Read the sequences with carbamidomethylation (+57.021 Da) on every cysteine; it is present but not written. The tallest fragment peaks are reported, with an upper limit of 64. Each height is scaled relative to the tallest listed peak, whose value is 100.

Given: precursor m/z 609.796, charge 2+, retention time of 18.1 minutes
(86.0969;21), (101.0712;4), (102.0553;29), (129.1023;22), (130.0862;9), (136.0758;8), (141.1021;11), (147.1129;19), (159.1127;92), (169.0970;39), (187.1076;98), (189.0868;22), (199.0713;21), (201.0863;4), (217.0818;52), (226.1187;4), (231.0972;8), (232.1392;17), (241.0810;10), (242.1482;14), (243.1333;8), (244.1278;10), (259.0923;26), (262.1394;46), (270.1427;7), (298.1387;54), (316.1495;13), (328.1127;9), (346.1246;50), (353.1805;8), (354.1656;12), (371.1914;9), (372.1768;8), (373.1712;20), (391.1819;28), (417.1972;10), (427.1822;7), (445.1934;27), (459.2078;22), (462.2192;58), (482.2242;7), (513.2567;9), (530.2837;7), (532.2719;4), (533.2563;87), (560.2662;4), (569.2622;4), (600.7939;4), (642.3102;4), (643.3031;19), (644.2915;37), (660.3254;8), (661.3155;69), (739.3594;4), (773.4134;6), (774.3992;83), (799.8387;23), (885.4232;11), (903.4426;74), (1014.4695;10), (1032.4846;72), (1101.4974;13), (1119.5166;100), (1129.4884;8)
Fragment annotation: 1119.5166: y10, 187.1076: b2, 159.1127: a2, 533.2563: y5, 774.3992: y7, 903.4426: y8, 1032.4846: y9, 661.3155: y6, 462.2192: y4, 298.1387: b3-H2O, 217.0818: SE internal, 346.1246: SEE internal, 262.1394: y2, 169.0970: b2-H2O, 644.2915: y6-NH3, 102.0553: Imm-E, 391.1819: y3, 445.1934: b4, 259.0923: EE internal, 459.2078: SEEL internal, 129.1023: y1-H2O, 189.0868: SE-CO internal, 86.0969: Imm-L/I, 199.0713: SE-H2O internal, 373.1712: y3-H2O, 147.1129: y1, 643.3031: y6-H2O, 242.1482: LQ internal, 316.1495: b3, 1101.4974: y10-H2O, 354.1656: EEL-H2O internal, 885.4232: y8-H2O, 1014.4695: y9-H2O, 241.0810: EE-H2O internal, 417.1972: a4, 244.1278: y2-H2O, 130.0862: y1-NH3, 371.1914: ELQ internal, 328.1127: SEE-H2O internal, 231.0972: EE-CO internal, 353.1805: ELQ-H2O internal, 243.1333: EL internal, 372.1768: EEL internal, 427.1822: b4-H2O, 201.0863: AE internal, 600.7939: parent-H2O^2, 739.3594: b7-H2O, 560.2662: y10^2, 101.0712: Imm-Q
Assignment: VSEELQAAEDK [high]
Mods: none | Elemental formula: C50H83N13O22 | Calculated mass: 1217.5776 Da | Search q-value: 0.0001 | Protein's organism: Psylliodes chrysocephalus | Order taken from the database: none

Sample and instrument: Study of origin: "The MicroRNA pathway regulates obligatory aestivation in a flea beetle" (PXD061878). Taxonomy: Psylliodes chrysocephalus. Experimental condition: material: whole body, adult females (pool of 4). Cleaved with trypsin. MS/MS on Q Exactive, fragmentation by HCD.